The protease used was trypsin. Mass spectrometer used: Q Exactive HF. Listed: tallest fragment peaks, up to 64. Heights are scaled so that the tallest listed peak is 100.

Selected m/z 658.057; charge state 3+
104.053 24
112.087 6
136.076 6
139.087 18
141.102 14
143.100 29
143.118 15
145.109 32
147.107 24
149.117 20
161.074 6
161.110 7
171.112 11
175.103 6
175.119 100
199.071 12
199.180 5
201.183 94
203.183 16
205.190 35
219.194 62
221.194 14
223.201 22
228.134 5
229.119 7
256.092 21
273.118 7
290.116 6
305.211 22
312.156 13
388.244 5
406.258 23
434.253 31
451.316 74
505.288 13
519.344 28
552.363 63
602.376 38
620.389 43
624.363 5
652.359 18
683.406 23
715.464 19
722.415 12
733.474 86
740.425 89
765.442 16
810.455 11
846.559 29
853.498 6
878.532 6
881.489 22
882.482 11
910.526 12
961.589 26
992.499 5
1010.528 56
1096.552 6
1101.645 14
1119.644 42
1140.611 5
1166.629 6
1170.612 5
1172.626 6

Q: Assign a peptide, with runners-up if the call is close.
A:
1. (itraq8)-TLTLIDTGIGMTK(itraq8) (99%)

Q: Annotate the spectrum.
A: 104.053 is immonium M, 143.118 is internal-GI-CO, 171.112 is internal-GI, 228.134 is internal-GIG, 229.119 is internal-ID, 290.116 is internal-GMT, 305.211 is intact tag, 406.258 is b1, 451.316 is y1, 519.344 is b2, 552.363 is y2, 602.376 is b3-H2O, 620.389 is b3, 683.406 is y3, 715.464 is b4-H2O, 722.415 is y4-H2O, 733.474 is b4, 740.425 is y4, 846.559 is b5, 853.498 is y5, 910.526 is y6, 961.589 is b6, 1101.645 is b8-H2O, 1119.644 is b8